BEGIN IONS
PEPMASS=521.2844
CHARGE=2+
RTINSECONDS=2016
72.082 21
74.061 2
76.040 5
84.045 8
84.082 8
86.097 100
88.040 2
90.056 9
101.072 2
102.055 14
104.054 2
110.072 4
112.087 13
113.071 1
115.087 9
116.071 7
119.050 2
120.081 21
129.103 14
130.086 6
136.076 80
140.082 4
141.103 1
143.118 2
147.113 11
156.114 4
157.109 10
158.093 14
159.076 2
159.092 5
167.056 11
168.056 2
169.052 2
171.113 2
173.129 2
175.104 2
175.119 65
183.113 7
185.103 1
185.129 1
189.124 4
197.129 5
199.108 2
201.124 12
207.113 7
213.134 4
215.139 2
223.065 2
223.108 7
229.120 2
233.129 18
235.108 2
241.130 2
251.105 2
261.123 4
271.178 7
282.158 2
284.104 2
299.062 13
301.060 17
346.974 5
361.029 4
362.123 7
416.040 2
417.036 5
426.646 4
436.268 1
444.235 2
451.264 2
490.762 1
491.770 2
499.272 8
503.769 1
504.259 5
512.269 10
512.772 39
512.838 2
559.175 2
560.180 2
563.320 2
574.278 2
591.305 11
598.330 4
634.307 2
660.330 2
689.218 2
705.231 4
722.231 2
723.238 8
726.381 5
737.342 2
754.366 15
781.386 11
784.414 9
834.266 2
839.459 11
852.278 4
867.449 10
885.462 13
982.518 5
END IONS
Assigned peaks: 86.097 -> imm. L/I; 136.076 -> imm. Y; 175.119 -> y1; 512.772 -> p-NH3++; 120.081 -> imm. F; 754.366 -> b5; 158.093 -> y1-NH3; 112.087 -> imm. R-NH3; 885.462 -> y6; 839.459 -> a6; 591.305 -> b4; 157.109 -> y1-H2O; 867.449 -> b6; 784.414 -> y5; 271.178 -> y2-NH3; 159.092 -> imm. W; 598.330 -> y4; 737.342 -> b5-NH3; 444.235 -> b3; 74.061 -> imm. T; 451.264 -> y3; 574.278 -> b4-NH3; 241.130 -> b2-NH3
Hits: {"RTWFYLR": "99%"}
Chemical formula: C51H72N14O10 | Calculated mass: 1040.5556 Da | Error: -1.3 ppm | Matched intensity: 53% | Cleavages seen: 6 of 6 | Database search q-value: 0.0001 | Taxon: Myxococcus xanthus | Residues whose order the peaks leave open: none

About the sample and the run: Sample: Myxococcus xanthus DK 1622. Sample conditions: strain: DK1622 derivative. The peptides come from proteins digested with trypsin. What were the spectra measured on? Q Exactive.